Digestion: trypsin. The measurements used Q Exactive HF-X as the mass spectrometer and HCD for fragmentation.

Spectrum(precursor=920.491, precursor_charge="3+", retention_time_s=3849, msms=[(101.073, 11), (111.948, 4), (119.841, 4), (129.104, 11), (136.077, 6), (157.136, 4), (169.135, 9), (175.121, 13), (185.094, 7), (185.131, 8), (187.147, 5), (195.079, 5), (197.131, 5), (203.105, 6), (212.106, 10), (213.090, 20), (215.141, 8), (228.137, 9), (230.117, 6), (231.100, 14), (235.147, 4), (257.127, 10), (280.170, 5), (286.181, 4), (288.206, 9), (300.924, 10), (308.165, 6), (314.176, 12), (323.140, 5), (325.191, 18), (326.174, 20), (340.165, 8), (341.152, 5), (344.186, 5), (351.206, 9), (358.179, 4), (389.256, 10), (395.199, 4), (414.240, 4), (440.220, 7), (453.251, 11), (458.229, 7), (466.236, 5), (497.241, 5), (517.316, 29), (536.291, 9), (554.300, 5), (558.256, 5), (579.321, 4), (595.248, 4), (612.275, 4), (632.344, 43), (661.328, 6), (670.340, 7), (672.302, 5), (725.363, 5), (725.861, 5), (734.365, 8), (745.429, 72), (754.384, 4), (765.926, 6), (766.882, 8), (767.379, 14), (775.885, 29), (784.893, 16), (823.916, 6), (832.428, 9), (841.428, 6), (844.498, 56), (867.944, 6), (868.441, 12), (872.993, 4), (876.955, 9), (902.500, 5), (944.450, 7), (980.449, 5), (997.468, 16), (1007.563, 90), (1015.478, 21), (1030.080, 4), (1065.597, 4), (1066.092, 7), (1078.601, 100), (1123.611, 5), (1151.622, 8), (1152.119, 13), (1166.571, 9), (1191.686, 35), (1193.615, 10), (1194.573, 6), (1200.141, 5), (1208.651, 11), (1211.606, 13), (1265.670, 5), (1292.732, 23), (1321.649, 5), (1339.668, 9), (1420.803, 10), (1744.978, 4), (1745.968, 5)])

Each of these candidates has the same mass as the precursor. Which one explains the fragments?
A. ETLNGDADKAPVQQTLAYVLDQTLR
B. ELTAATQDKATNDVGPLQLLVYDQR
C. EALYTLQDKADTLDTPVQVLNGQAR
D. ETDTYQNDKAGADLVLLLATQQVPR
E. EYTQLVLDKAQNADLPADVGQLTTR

It is A, ETLNGDADKAPVQQTLAYVLDQTLR. The b and y ions that match come to 29 for A, 2 for B, 3 for C, 2 for D and 2 for E.

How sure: high
Matched peaks:
immonium Q	101.073
immonium Y	136.077
internal LA-CO	157.136
internal PV-CO	169.135
y1	175.121
internal LA	185.131
internal TL-CO	187.147
internal PV	197.131
a2	203.105
internal QT-H2O	212.106
b2-H2O	213.090
internal TL	215.141
internal LN	228.137
internal QT	230.117
b2	231.100
internal QQ	257.127
internal TLA	286.181
y2	288.206
y5-NH3²⁺	308.165
internal PVQ	325.191
b3-H2O	326.174
internal QQT-H2O	340.165
b3	344.186
internal QQT	358.179
y3	389.256
y7-NH3²⁺	414.240
b4-H2O	440.220
internal PVQQ	453.251
b4	458.229
b5-H2O	497.241
y4	517.316
internal PVQQT	554.300
b6-H2O	612.275
y5	632.344
b13-H2O²⁺	661.328
b13²⁺	670.340
b14-H2O²⁺	725.363
b14-H2O²⁺ 13C	725.861
b14²⁺	734.365
y6	745.429
y13-H2O²⁺	765.926
b15-H2O²⁺	775.885
b15²⁺	784.893
b16-H2O²⁺	832.428
b16²⁺	841.428
y7	844.498
b17-H2O²⁺	867.944
b17-NH3²⁺	868.441
y15²⁺	872.993
b17²⁺	876.955
b9	944.450
b10-H2O	997.468
y8	1007.563
b10	1015.478
y18²⁺	1030.080
y19²⁺	1065.597
y19²⁺ 13C	1066.092
y9	1078.601
y21²⁺	1151.622
y21²⁺ 13C	1152.119
y10	1191.686
b12-NH3	1194.573
y22²⁺	1208.651
b12	1211.606
y11	1292.732
b13-H2O	1321.649
b13	1339.668
y12	1420.803
y15	1744.978
y15 13C	1745.968